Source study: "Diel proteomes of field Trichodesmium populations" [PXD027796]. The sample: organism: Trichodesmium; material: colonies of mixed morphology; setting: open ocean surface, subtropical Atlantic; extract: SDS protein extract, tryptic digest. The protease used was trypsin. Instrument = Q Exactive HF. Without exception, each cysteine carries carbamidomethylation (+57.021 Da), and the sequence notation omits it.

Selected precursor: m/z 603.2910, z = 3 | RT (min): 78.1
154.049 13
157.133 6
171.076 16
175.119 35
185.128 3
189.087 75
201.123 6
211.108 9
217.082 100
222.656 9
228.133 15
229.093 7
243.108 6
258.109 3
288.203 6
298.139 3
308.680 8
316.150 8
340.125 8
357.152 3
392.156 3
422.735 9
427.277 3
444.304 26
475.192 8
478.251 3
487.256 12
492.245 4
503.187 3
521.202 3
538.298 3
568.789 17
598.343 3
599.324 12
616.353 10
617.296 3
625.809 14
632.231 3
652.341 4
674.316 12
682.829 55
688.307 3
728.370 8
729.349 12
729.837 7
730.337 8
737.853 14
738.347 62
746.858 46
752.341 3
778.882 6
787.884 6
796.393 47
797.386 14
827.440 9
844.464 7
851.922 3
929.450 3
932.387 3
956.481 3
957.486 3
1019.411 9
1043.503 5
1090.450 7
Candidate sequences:
1. SEVQNNYEVEGDLRR (0.99)
Molecular formula: C74H118N24O29 | Theoretical neutral mass: 1806.8497 Da | Error: +0.8 ppm | Explained intensity: 79% | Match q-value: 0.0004 | Order not fixed by the main ion series: S1-E2, V9-E10, G11-D12, L13-R14
Ion assignments:
154.049 13 unknown
157.133 6 unknown
171.076 16 unknown
175.119 35 y1
185.128 3 unknown
189.087 75 a2
201.123 6 unknown
211.108 9 unknown
217.082 100 b2
222.656 9 y3 2+
228.133 15 VQ internal
229.093 7 NN internal
243.108 6 QN internal
258.109 3 unknown
288.203 6 unknown
298.139 3 b3-H2O
308.680 8 y5 2+
316.150 8 b3
340.125 8 unknown
357.152 3 QNN internal
392.156 3 NNY internal
422.735 9 y7 2+
427.277 3 y3-NH3
444.304 26 y3
475.192 8 unknown
478.251 3 y8-H2O 2+
487.256 12 y8 2+
492.245 4 unknown
503.187 3 unknown
521.202 3 NNYE internal
538.298 3 unknown
568.789 17 y9 2+
598.343 3 y5-H2O
599.324 12 y5-NH3
616.353 10 y5
617.296 3 y10-NH3 2+
625.809 14 y10 2+
632.231 3 unknown
652.341 4 unknown
674.316 12 y11-NH3 2+
682.829 55 y11 2+
688.307 3 unknown
728.370 8 y6-NH3
729.349 12 unknown
729.837 7 unknown
730.337 8 unknown
737.853 14 y12-H2O 2+
738.347 62 y12-NH3 2+
746.858 46 y12 2+
752.341 3 unknown
778.882 6 unknown
787.884 6 y13-NH3 2+
796.393 47 y13 2+
797.386 14 unknown
827.440 9 y7-NH3
844.464 7 y7
851.922 3 unknown
929.450 3 unknown
932.387 3 unknown
956.481 3 y8-NH3
957.486 3 y8-NH3 iso1
1019.411 9 unknown
1043.503 5 unknown
1090.450 7 unknown